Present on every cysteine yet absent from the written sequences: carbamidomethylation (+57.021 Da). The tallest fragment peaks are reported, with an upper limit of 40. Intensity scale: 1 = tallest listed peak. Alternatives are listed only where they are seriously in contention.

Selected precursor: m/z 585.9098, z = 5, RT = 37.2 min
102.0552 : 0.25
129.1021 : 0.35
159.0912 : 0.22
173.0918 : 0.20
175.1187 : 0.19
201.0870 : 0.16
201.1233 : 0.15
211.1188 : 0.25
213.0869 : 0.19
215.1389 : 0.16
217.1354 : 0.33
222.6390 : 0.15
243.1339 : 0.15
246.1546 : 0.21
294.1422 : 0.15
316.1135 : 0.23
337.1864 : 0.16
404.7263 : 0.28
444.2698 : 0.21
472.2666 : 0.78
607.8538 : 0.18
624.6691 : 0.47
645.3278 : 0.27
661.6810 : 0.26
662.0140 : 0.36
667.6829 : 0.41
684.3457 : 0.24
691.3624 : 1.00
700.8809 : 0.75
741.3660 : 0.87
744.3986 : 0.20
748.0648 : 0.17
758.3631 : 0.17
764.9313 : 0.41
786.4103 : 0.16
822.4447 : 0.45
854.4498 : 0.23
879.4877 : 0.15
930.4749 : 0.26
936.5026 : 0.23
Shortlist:
* ARPFPDGLAEDIDKGEVSARQELKQR	fairly confident, 90%
Formula: C125H205N39O42
Calculated monoisotopic mass: 2924.5104 Da
Explained intensity: 69%
Bonds covered: 12 of 25
Source protein: Elongation factor 2 (EEF2, P13639)
Position in protein: 606-631
Measured neutral mass: 2924.513 Da
Residues the ladder does not order: A1-F4, D11-I12, G15-E16, V17-Q25
Peak identities: 175.1187 = y1; 607.8538 = y10++; 700.8809 = y12++; 764.9313 = y13++; 822.4447 = y14++; 936.5026 = y16++; 624.6691 = y16+++; 667.6829 = y17+++; 691.3624 = y18+++; 748.0648 = y20+++; 786.4103 = y21+++; 472.2666 = b4; 684.3457 = b6; 741.3660 = b7; 854.4498 = b8; 211.1188 = b2-NH3; 444.2698 = a4; 173.0918 = int. AE-CO; 201.0870 = int. AE; 213.0869 = int. PD; 215.1389 = int. EL-CO; 243.1339 = int. EL; 316.1135 = int. AED; 102.0552 = imm E

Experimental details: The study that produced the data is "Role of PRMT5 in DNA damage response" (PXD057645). Species sampled: Homo sapiens. The study examines PRMT5, a symmetric arginine dimethyltransferase, and its interacting nuclear and mitochondrial proteins in human cells, and evaluates arginine methylation of these partners. Recorded for this sample: treatment: untreated. Enzymatic digestion was performed using trypsin. For these measurements the instrument was Orbitrap Exploris 240 and fragmentation was done by HCD.